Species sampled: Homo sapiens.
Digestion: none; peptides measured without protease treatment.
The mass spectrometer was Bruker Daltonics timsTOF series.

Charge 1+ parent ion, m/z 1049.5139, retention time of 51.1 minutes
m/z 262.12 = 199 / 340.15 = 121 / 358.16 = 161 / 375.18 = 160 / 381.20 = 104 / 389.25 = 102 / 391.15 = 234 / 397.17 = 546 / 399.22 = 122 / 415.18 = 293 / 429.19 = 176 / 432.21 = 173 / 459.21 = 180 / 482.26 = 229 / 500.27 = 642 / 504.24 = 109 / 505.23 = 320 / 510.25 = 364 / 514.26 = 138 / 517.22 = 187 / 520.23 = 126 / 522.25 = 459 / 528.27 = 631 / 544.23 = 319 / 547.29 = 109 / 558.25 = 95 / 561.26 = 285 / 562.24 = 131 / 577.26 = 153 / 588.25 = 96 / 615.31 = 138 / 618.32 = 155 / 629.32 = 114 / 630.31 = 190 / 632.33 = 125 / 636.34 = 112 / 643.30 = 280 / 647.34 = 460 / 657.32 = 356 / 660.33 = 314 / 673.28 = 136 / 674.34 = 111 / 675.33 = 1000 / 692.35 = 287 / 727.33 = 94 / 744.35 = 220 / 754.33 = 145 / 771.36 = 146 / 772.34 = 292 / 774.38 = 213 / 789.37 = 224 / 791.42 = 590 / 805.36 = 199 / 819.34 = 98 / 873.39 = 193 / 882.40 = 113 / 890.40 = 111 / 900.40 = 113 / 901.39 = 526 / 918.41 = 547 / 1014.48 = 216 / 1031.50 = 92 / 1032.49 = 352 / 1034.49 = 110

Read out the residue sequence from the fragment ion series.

Precursor (1+) at m/z 1049.5139: neutral mass 1048.507 Da.

Series: y; read from: C-terminus; start: water plus a proton (19.018):
y? 375.18: +356.16 = residues not identified by this step
y? 522.25: +147.07 = F
y? 692.35: +170.10 = tentatively A + V, or G + L/I, order unknown
y? 791.42: +99.07 = V
Intact peptide (MH+) less the final y ion: 258.09 = tentatively E + E

From the N-terminus, the b series, with one proton (1.007) as its origin:
b? 358.16: +357.15 = residues not identified by this step
b? 415.18: +57.02 = G
b? 528.27: +113.09 = L/I
b? 675.33: +147.06 = F
b? 789.37: +114.04 = N
b? 918.41: +129.04 = E
Last b ion to MH+ minus water: 113.09 = L/I

So far the sequence reads {258.09}VGLFNEL, with masses in place of the unread parts. I and L are not distinguished.

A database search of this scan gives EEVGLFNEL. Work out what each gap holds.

EE weighs 258.085, for the gap of 258.09.
Its calculated mass is 1048.508 Da, and the precursor gives 1048.507.

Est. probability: 99%
Fragment ions: 262.12 -> internal FN, 358.16 -> b3, 375.18 -> y3, 391.15 -> internal FNE, 397.17 -> b4-H2O, 399.22 -> internal EVGL, 415.18 -> b4, 500.27 -> a5, 504.24 -> y4-H2O, 505.23 -> y4-NH3, 510.25 -> b5-H2O, 522.25 -> y4, 528.27 -> b5, 618.32 -> y5-NH3, 647.34 -> a6, 657.32 -> b6-H2O, 674.34 -> y6-H2O, 675.33 -> b6, 692.35 -> y6, 771.36 -> b7-H2O, 772.34 -> b7-NH3, 789.37 -> b7, 791.42 -> y7, 900.40 -> b8-H2O, 901.39 -> b8-NH3, 918.41 -> b8, 1031.50 -> precursor-H2O, 1032.49 -> precursor-NH3